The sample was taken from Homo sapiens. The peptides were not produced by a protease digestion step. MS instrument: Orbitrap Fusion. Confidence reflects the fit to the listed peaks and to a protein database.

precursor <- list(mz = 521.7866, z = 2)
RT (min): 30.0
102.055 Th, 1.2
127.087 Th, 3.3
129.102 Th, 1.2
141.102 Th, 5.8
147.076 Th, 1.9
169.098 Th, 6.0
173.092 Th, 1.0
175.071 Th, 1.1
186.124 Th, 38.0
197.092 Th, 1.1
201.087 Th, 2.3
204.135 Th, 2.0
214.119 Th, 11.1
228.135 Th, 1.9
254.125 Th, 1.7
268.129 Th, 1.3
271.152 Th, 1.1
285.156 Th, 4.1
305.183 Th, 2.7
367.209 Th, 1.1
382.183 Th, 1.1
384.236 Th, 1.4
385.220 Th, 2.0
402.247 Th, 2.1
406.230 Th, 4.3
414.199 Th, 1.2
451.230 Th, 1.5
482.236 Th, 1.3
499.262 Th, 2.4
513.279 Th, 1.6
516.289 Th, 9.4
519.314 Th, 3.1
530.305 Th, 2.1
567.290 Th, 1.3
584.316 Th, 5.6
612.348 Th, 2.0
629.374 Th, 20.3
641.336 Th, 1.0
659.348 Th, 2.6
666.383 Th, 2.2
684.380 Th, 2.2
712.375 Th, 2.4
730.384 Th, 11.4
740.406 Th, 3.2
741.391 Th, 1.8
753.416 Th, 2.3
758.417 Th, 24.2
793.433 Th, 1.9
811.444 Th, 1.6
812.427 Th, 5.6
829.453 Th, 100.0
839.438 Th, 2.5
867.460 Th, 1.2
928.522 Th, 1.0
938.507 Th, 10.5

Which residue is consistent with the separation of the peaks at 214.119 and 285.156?
Spacing 71.037 -> alanine (A), residue mass 71.037.

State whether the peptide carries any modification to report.
No reportable modification.

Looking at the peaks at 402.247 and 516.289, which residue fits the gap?
The gap is 114.042, which matches asparagine (N), residue mass 114.043.

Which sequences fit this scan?
NVAEINRQV - 0.99

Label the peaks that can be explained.
m/z 829.45: y7
m/z 186.12: a2
m/z 758.42: y6
m/z 629.37: y5
m/z 214.12: b2
m/z 516.29: y4
m/z 812.43: y7-NH3
m/z 285.16: b3
m/z 740.41: y6-H2O
m/z 499.26: y4-NH3
m/z 201.09: internal AE
m/z 402.25: y3
m/z 385.22: y3-NH3
m/z 612.35: y5-NH3
m/z 228.14: y2-H2O
m/z 741.39: y6-NH3
m/z 811.44: y7-H2O
m/z 513.28: parent-NH3++
m/z 384.24: y3-H2O
m/z 268.13: b3-NH3
m/z 414.20: b4
m/z 102.06: Imm-E
m/z 271.15: internal NR
m/z 197.09: b2-NH3
m/z 173.09: internal AE-CO
m/z 928.52: y8

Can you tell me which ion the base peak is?
m/z 829.453 represents y7, namely the last 7 residues (AEINRQV), charge 1+.

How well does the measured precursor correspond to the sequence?
The calculated value is m/z 521.7856, and the resulting error is +1.9 ppm.